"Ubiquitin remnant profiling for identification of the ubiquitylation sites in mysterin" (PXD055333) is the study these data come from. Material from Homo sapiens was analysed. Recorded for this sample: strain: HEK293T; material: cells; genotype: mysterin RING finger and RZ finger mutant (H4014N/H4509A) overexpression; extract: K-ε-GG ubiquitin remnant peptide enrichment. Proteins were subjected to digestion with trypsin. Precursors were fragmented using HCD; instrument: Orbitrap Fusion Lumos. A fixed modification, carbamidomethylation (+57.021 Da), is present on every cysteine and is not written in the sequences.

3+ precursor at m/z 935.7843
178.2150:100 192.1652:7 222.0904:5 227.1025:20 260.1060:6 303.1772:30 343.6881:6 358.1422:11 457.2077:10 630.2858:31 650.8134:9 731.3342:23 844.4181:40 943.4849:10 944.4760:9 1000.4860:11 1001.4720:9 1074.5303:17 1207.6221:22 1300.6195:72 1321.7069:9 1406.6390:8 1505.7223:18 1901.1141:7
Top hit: AGMFVSK(gg)FFGGYVPEMVLTPDDQR
ID confidence: 90%
Modified residues: a diglycine remnant of ubiquitin on K7 | Formula: C127H189N31O37S2 | Calculated mass: 2804.3302 Da | Error: +0.3 ppm | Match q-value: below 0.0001 | Source protein: Methionine--tRNA ligase, cytoplasmic (MARS1, P56192) | Position in protein: 657-680 | Residues whose order the peaks leave open: A1-M3, F4-V13, P14-E15, P20-D22, Q23-R24
Fragment assignments: PE internal 227.1025, b3 260.1060, y2 303.1772, PEM internal 358.1422, VPEM internal 457.2077, y5 630.2858, y11++ 650.8134, y6 731.3342, y7 844.4181, y8 943.4849, y9 1074.5303, y11 1300.6195, b13 1505.7223